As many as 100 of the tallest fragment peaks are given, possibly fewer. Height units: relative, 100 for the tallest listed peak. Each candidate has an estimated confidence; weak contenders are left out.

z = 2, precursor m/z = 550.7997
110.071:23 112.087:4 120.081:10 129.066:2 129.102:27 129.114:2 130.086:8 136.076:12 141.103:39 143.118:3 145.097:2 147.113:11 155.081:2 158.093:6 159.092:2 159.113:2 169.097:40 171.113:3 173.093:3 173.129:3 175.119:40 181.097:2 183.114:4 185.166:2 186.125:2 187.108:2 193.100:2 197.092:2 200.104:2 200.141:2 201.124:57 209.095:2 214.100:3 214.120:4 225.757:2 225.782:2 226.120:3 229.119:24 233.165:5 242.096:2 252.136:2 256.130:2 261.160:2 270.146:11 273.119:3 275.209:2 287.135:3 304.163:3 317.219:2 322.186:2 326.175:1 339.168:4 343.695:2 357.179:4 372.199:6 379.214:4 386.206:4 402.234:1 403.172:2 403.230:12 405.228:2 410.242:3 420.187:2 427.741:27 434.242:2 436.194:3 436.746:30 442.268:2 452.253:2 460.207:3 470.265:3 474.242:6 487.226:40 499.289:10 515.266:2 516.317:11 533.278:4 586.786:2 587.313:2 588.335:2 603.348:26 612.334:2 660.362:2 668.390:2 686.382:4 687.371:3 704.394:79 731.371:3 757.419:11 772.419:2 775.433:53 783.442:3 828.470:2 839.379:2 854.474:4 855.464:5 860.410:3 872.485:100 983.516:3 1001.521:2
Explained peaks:
175.119	y1
304.163	y2
403.230	y3
516.317	y4
603.348	y5
704.394	y6
775.433	y7
872.485	y8
436.746	y8^2
1001.521	y9
229.119	b2
326.175	b3
158.093	y1-NH3
287.135	y2-NH3
386.206	y3-NH3
499.289	y4-NH3
686.382	y6-H2O
687.371	y6-NH3
343.695	y6-H2O^2
757.419	y7-H2O
379.214	y7-H2O^2
854.474	y8-H2O
855.464	y8-NH3
427.741	y8-H2O^2
983.516	y9-H2O
201.124	a2
141.103	PA-CO internal
145.097	AT-CO internal
155.081	AT-H2O internal
169.097	PA internal
173.093	AT internal
252.136	PAT-H2O internal
270.146	PAT internal
357.179	PATS internal
470.265	PATSI internal
112.087	imm. R-NH3
129.114	imm. R
Ranking:
1. VEPATSIVER - confident
PTMs: none | Calculated monoisotopic mass: 1099.5873 Da | Error: -2.3 ppm | Neutral mass: 1099.585 Da

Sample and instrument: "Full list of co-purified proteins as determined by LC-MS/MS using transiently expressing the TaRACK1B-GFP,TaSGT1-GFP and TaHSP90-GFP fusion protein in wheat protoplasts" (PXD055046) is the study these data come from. The sample material stems from Triticum aestivum. Sample details: material: protoplasts; genotype: transient expression of TaSGT1-GFP; treatment: bait TaSGT1-GFP; time: 16 h after transfection; extract: immunoprecipitation eluate. Protease used: trypsin. Fragmentation by HCD.